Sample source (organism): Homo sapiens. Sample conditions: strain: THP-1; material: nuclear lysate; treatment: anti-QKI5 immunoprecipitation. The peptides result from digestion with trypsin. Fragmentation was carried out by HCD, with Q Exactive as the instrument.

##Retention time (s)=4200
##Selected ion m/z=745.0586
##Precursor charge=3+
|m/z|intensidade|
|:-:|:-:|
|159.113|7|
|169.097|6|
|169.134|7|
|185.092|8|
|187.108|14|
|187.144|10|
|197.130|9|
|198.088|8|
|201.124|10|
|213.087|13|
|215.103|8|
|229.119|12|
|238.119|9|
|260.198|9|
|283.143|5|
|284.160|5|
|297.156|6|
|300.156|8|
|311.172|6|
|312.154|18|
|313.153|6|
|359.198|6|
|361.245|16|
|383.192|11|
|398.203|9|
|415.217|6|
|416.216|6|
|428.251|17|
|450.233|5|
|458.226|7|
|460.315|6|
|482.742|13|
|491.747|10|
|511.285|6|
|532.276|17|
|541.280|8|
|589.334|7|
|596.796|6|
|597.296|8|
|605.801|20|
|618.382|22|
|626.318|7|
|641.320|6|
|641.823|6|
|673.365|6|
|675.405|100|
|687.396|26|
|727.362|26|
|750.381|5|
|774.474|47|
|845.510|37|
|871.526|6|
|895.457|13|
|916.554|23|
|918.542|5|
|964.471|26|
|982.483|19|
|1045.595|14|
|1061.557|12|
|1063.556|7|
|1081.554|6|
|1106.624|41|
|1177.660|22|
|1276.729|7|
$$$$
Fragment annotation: 260.198 -> y2, 361.245 -> y3, 460.315 -> y4, 618.382 -> y6, 675.405 -> y7, 774.474 -> y8, 845.510 -> y9, 916.554 -> y10, 1276.729 -> y14, 687.396 -> y15(2+), 300.156 -> b3, 458.226 -> internal PSSVS
Candidate peptides:
1. ADIVMTQTPSSVSAAVGGTVTIK (secure)
Mods: none; Formula: C95H165N25O34S; Precursor mass error: -5.9 ppm; Observed mass: 2232.154 Da; Order taken from the database: A1-I3, V4-T8, S10-S13, G18-T19, I22-K23